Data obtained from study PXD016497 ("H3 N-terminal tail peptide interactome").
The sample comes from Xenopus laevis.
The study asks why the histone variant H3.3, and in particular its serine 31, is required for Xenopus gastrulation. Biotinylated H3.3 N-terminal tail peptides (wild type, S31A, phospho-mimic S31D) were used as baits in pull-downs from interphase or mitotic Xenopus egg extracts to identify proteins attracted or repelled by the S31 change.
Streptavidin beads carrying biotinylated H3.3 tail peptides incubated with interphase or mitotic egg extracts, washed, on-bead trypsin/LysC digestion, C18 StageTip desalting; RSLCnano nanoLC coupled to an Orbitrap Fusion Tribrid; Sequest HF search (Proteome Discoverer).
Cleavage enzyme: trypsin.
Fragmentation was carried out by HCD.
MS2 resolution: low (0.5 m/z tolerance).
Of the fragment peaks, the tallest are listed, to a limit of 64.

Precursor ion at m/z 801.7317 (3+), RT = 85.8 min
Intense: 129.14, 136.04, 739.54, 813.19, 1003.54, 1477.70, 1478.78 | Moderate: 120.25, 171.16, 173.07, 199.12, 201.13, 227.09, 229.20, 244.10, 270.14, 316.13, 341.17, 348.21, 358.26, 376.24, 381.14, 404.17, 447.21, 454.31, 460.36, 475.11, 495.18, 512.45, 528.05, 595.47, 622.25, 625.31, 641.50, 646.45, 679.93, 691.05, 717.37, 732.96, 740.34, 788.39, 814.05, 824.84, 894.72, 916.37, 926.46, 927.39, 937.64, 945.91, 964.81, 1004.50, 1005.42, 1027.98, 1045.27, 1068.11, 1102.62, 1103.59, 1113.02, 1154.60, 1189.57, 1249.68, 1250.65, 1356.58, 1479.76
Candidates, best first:
#1 LGVENCYFPMFVSQAALEKEK | 0.99
Molecular formula: C109H167N25O32S2 | Calculated monoisotopic mass: 2402.1650 Da | Cleavages seen: 15 of 20 | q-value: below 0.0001
What each peak is: 404.17: y3, 646.45: y5, 717.37: y6, 788.39: y7, 916.37: y8, 1003.54: y9, 1102.62: y10, 1249.68: y11, 625.31: y11++, 691.05: y12++, 1477.70: y13, 739.54: y13++, 813.19: y14++, 894.72: y15++, 945.91: y16++, 171.16: b2, 270.14: b3, 926.46: b8, 512.45: b9++, 1154.60: b10, 129.14: y1-H2O, 495.18: b5-H2O, 120.25: imm F, 136.04: imm Y, 1004.50: y9 M+1, 1478.78: y13 M+1